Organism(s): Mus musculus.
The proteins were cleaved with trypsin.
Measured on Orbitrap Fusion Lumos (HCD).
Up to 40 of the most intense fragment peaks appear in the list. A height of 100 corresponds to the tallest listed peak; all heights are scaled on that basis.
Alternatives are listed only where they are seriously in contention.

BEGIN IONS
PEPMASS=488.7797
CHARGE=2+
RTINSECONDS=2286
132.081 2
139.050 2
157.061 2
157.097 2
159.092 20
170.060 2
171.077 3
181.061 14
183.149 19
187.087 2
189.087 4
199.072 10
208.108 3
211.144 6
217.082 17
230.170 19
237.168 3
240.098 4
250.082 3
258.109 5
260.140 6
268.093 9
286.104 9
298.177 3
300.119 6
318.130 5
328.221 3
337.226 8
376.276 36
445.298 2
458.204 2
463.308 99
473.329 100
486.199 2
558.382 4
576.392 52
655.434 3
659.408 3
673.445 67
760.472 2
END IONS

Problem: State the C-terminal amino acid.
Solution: The residue is lysine (K).

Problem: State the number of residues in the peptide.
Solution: It contains 7 residues.

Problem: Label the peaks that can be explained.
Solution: y2 (463.308) | y4 (673.445) | y3 (576.392) | y1 (376.276) | internal PL-CO (183.149) | tag ion (230.170) | b2 (217.082) | b2-H2O (199.072) | b3-H2O (286.104) | y4^2+ (337.226) | internal PL (211.144) | a2 (189.087) | y3-H2O (558.382) | y4-H2O^2+ (328.221) | internal SPL (298.177) | y4-H2O (655.434) | y2-H2O (445.298) | y5 (760.472)

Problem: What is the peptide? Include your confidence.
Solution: (+42.01)-SSSPLSK(+229.16), probability 0.99